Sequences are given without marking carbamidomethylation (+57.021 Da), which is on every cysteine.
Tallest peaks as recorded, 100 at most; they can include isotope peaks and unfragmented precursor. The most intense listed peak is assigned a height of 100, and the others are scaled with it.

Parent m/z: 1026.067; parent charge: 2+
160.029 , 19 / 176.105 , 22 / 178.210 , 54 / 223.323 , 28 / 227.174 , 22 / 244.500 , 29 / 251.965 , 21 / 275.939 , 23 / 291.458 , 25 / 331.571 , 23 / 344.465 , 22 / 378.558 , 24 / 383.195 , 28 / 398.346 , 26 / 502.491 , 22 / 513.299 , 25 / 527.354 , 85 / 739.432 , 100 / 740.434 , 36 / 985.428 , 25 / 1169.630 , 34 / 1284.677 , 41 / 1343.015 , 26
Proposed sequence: LLAEGGLLDTLTDPDGPLLK
Chance of being right: 90%
Mods: none; Formula: C92H155N21O31; Monoisotopic mass: 2050.1198 Da; Organism: Mycolicibacterium smegmatis; Residues whose order the peaks leave open: A3-L8, T10-D13, P14-D15, G16-K20
Fragment ions: 739.43 = y7; 527.35 = y5; 1284.68 = y12; 740.43 = y7 isotope; 1169.63 = y11; 227.17 = b2

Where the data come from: Sampled organism(s): Mycolicibacterium smegmatis. Recorded for this sample: material: cells; genotype: CarD-FLAG; treatment: anhydrotetracycline induction; dose: 1 ng/mL anhydrotetracycline; time: stationary phase (24 h); medium: Middlebrook 7H9 with 0.2% glycerol and 0.05% Tween 80; extract: anti-FLAG immunoprecipitation eluate. Cleavage enzyme: trypsin. These are HCD spectra acquired on Orbitrap Fusion Lumos.